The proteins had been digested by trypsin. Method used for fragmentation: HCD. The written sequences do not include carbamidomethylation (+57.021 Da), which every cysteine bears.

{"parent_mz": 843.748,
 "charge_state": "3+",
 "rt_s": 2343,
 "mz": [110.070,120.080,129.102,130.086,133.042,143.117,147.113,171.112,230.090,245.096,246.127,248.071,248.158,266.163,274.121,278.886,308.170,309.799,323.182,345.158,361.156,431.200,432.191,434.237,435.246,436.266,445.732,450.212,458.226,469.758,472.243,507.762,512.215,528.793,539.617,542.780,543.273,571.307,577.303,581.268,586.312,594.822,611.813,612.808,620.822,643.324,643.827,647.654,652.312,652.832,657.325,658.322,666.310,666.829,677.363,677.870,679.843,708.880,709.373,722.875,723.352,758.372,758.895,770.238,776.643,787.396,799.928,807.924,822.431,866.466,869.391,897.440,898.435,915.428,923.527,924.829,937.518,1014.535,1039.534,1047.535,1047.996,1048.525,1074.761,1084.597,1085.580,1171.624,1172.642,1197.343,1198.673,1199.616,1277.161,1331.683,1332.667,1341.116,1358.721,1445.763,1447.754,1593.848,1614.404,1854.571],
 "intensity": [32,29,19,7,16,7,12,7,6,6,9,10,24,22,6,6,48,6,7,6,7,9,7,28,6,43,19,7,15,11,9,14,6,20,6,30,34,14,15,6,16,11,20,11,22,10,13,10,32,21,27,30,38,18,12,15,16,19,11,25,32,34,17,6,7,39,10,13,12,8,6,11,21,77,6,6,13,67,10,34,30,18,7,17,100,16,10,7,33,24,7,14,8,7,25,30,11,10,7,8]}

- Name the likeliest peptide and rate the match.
  LGHKPM[Oxidation]VSAFSCLAVQESHWTK
Posterior probability: 99%

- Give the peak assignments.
  y(7) at 915.428, b(3) at 308.170, b(4) at 436.266, b(12) 2+ at 666.310, y(9) 2+ at 543.273, b(14) 2+ at 758.372, immonium H at 110.070, y(12) 2+ at 723.352, y(5) at 658.322, b(10) 2+ at 542.780, immonium F at 120.080, y(3) at 434.237, y(2) at 248.158, y(1)-H2O at 129.102, b(19) 2+ at 1048.525, y(11) 2+ at 679.843, immonium C(cam) at 133.042, y(7) 2+ at 458.226, b(11)-H2O 2+ at 577.303, y(4) at 571.307, y(8) 2+ at 507.762, b(15) 2+ at 807.924, y(1) at 147.113, b(8) at 866.466, int. SCLA at 432.191, int. GHK at 323.182, a(2) at 143.117, b(2) at 171.112, int. SCL at 361.156, y(1)-NH3 at 130.086, int. CLA at 345.158

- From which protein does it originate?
  Calpain-6 (CAPN6, Q9Y6Q1), residues 78 to 99.

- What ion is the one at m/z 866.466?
  m/z 866.466 corresponds to b(8), i.e. the first 8 residues (LGHKPMVS), charge 1+.

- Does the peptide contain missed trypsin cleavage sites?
  Missed cleavages: none.